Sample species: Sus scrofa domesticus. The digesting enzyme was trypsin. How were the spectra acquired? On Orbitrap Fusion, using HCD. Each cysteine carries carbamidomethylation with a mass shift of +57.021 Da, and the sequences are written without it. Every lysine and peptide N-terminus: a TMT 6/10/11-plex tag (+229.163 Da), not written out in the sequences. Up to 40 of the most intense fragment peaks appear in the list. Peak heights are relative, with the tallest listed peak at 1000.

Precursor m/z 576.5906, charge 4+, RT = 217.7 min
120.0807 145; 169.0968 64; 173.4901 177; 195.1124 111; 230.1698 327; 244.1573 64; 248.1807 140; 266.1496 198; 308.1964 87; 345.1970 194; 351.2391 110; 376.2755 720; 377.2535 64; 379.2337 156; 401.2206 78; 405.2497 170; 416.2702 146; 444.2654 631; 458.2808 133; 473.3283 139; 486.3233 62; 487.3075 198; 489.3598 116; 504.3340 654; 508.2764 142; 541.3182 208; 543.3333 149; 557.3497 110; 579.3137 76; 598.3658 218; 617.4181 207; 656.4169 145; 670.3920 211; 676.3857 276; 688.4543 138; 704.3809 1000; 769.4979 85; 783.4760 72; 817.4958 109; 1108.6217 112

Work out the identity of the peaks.
704.3809 [b4+], 376.2755 [y1+], 504.3340 [y2+], 444.2654 [b2+], 230.1698 [cleaved tag], 676.3857 [a4+], 598.3658 [y9++], 541.3182 [b3+], 617.4181 [y3+], 266.1496 [int PPA], 487.3075 [y2-NH3+], 345.1970 [b1+], 405.2497 [int PPPL], 379.2337 [int LPPA], 416.2702 [a2+], 508.2764 [int PPAIE], 688.4543 [y4+], 1108.6217 [b8+], 195.1124 [int PP], 817.4958 [y5+], 308.1964 [int PPL], 579.3137 [int PPAIEA], 169.0968 [int PA], 244.1573 [y2-NH3++], 486.3233 [y2-H2O+]

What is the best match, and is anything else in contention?
DVPYPPPLPPAIEAIQK
Posterior probability: 99%